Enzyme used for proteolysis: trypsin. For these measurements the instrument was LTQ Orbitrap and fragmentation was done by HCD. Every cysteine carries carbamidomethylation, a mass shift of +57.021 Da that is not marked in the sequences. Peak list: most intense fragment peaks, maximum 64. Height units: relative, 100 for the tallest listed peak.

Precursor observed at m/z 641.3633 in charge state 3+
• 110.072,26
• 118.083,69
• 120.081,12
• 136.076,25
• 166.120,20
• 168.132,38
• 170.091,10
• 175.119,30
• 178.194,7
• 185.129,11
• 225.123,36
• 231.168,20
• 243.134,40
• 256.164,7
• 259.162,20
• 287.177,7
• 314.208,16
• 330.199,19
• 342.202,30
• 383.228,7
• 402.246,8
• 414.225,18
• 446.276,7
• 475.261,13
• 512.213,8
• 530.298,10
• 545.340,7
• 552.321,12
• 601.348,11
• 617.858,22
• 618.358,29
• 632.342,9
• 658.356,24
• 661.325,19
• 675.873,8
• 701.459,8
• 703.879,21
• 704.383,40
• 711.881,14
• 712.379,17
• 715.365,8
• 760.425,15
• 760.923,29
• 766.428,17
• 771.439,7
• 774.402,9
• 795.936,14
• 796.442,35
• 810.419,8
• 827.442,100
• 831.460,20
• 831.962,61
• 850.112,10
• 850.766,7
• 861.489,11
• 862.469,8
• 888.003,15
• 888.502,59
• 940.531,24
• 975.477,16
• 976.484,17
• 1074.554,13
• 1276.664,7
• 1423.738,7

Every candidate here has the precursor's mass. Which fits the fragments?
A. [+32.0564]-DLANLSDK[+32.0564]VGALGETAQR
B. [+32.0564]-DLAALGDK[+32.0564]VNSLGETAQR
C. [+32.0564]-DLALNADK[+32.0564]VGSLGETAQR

The peptide is [+32.0564]-DLAALGDK[+32.0564]VNSLGETAQR (B). The counts of b and y ions that match are 7 for A, 12 for B and 7 for C.

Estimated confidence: 90%
Explained peaks: y1 (175.119), y4 (475.261), y11^2 (617.858), y11^2+i (618.358), y6 (661.325), y13^2 (703.879), y14^2 (760.425), b15-NH3^2 (766.428), y7 (774.402), y15^2 (795.936), y16^2 (831.460), y17^2 (888.003), y9 (975.477), y9+i (976.484), y10 (1074.554)